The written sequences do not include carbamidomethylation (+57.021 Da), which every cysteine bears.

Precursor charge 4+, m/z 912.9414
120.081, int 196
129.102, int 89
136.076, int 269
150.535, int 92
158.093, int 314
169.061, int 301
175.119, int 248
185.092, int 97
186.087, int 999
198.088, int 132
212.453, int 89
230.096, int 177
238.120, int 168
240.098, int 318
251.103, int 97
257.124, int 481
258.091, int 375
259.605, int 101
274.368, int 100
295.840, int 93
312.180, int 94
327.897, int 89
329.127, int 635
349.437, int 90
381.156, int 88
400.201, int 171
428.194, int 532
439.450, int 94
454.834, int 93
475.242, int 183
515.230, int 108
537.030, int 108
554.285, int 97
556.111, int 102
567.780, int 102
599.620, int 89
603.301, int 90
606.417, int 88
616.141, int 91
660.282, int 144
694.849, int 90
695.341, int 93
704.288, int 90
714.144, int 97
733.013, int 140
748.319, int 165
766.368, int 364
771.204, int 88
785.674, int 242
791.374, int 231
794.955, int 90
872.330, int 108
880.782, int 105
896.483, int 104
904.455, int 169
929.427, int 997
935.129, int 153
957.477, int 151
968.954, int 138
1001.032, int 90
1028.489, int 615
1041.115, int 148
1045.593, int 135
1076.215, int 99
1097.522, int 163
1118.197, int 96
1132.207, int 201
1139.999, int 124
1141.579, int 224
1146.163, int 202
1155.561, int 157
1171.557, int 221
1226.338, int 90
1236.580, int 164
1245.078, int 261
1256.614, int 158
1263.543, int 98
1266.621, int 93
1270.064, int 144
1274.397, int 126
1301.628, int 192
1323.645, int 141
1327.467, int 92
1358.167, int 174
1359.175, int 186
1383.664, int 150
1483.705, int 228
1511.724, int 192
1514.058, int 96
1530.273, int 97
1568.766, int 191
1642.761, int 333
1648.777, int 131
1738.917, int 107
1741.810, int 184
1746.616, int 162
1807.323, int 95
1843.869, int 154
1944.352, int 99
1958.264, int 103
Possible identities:
1. NAAPCAVSYLLFDQNDKVMQQNLVYYQYHR | very strong
Modifications: only the fixed ones
Formula: C163H242N44O48S2
Monoisotopic mass: 3647.7290 Da
Error: +2.1 ppm
Matched intensity: 52%
Backbone bonds with an ion: 17 of 29
Source protein: Cartilage-associated protein (CRTAP, O75718)
Location: 313-342
Taxon: Homo sapiens
Precursor neutral mass: 3647.736 Da
Fragment annotation: 175.12 (y1) | 312.18 (y2) | 475.24 (y3) | 238.12 (y3++) | 603.30 (y4) | 766.37 (y5) | 929.43 (y6) | 1028.49 (y7) | 1141.58 (y8) | 1383.66 (y10) | 1511.72 (y11) | 1642.76 (y12) | 1171.56 (y18++) | 1245.08 (y19++) | 1301.63 (y20++) | 1358.17 (y21++) | 186.09 (b2) | 257.12 (b3) | 1236.58 (y19-NH3++) | 169.06 (b2-NH3) | 240.10 (b3-NH3) | 158.09 (a2) | 230.10 (internal PC-CO) | 251.10 (internal SY) | 258.09 (internal PC) | 329.13 (internal APC) | 428.19 (internal PCAV) | 515.23 (internal PCAVS) | 120.08 (Imm-F) | 136.08 (Imm-Y)

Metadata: Species: Homo sapiens. Enzyme: trypsin. For these spectra the fragmentation method was HCD.